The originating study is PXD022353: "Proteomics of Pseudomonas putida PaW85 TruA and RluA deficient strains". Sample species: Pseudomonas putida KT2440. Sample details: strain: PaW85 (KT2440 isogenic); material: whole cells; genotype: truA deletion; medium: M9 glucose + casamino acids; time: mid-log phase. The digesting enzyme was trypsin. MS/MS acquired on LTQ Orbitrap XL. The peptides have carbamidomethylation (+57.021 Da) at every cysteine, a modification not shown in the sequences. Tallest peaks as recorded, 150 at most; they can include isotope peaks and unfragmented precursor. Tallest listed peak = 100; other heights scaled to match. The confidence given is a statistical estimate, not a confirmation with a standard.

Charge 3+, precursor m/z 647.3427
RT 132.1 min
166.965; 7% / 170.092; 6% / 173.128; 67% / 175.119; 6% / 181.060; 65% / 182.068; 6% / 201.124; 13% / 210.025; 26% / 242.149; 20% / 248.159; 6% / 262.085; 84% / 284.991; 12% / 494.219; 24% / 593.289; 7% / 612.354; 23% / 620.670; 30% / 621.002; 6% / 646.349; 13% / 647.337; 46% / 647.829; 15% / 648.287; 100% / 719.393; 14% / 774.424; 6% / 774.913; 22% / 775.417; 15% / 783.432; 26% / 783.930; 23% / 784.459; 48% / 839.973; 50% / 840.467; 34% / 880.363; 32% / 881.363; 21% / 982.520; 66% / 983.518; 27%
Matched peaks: y2 +TK at 248.159 | y9 at 982.520 | y11^2 +LK at 612.354 | y13^2 +VD at 719.393 | y14^2 +Q at 783.432 | y15^2 +I at 839.973 | b2 +NM[Oxidation] at 262.085 | y5-NH3 at 593.289 | y14-H2O^2 at 774.424 | y14-NH3^2 at 774.913 | internal IQ at 242.149 | y14-NH3^2 iso1 at 775.417 | y14^2 iso1 at 783.930 | y15^2 iso1 at 840.467 | y9 iso1 at 983.518
Possible identities:
#1 NM[Oxidation]IQVDLKGTTLQYATK: fairly confident
Modifications: oxidation on M2
Theoretical neutral mass: 1939.0085 Da
Bonds covered: 6 of 16
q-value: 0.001
Order not fixed by the main ion series: N1-M2, V5-D6, L7-K8, G9-A15, T16-K17